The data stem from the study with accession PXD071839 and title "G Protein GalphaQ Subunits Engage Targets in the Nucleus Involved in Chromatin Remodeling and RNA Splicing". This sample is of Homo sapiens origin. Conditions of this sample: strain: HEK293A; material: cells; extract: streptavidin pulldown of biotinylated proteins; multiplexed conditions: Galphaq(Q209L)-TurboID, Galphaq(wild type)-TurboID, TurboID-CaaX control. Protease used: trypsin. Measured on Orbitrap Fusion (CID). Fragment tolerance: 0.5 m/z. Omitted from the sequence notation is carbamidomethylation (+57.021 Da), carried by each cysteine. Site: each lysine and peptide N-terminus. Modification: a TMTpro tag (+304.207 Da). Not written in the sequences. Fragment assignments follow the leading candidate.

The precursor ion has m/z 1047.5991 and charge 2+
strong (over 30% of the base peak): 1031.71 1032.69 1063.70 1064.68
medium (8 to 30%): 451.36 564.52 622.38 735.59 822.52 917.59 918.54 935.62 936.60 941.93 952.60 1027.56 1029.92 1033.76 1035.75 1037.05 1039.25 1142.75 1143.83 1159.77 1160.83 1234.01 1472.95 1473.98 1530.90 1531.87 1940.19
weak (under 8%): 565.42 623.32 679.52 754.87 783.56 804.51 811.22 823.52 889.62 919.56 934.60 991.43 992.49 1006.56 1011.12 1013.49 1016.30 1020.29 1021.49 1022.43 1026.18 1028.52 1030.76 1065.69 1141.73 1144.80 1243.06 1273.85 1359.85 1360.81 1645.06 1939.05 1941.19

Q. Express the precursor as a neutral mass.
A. Taking the proton mass 1.00728 off the m/z and then multiplying by 2 gives 2093.184 Da.

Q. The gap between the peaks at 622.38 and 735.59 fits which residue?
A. Spacing 113.21 -> leucine or isoleucine (L/I), residue mass 113.08.

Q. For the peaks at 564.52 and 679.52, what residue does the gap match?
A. With a residue mass of 115.03, aspartate (D) matches the gap of 115.00.

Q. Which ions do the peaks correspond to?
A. 451.36: y1 +K, 564.52: y2 +L, 679.52: y3 +D, 934.60: y6 +PSA, 1031.71: y7 +P, 1159.77: y8 +Q, 1359.85: y10 +SI, 1472.95: y11 +L, 622.38: b3 +TTD, 735.59: b4 +L, 822.52: b5 +S, 935.62: b6 +I, 1063.70: b7 +Q, 1160.83: b8 +P, 1530.90: b12, 1141.73: y8-H2O, 804.51: b5-H2O, 1035.75: a7, 917.59: b6-H2O or y6-NH3, 1142.75: b8-H2O or y8-NH3, 565.42: y2 isotope, 623.32: b3 isotope, 823.52: b5 isotope, 936.60: b6 isotope, 1032.69: y7 isotope, 1064.68: b7 isotope, 1473.98: y11 isotope, 1531.87: b12 isotope

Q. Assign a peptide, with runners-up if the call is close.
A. TTDLSIQPPSADLK 99%

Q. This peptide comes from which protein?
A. Protein AHNAK2 (AHNAK2, Q8IVF2), residues 2033 to 2046.

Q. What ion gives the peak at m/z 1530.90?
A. Peak at m/z 1530.90, assigned b12: the first 12 residues (TTDLSIQPPSAD), charge 1+.

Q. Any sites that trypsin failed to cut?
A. There are none.